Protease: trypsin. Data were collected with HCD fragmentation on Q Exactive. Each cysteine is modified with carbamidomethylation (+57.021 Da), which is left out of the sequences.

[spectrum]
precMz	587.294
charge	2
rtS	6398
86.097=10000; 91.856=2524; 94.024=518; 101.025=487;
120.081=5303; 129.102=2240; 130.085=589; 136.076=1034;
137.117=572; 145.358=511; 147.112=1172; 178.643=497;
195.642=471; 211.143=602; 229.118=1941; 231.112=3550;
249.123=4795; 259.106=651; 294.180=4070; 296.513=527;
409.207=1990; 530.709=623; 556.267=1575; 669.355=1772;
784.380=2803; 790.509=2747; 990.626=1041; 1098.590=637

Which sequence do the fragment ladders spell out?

Precursor at m/z 587.294 and 2+, hence neutral mass 1172.573 Da.

y ions: C-terminus first, starting mass water plus a proton (19.018):
y1 147.112: +128.094 = K
y2 294.180: +147.068 = F
y3 409.207: +115.027 = D
y4 556.267: +147.060 = F
y5 669.355: +113.088 = L/I
y6 784.380: +115.025 = D
Last y ion to whole peptide (MH+): 389.20 = residues left unassigned

Sequence with mass gaps: [389.20]DLFDFK. Read L as L or I.

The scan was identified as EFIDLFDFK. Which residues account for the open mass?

389.20: EFI, 389.195 by calculation
Peptide mass: 1172.575 Da (calculated).

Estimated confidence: very high, 99%
Peak identities:
ion	m/z
L/I immonium	86.10
F immonium	120.08
a(2)	249.12
y(2)	294.18
y(6)	784.38
y(1)-H2O	129.10
y(3)	409.21
internal ID	229.12
y(5)	669.36
y(4)	556.27
y(1)	147.11
b(2)-H2O	259.11
y(1)-NH3	130.09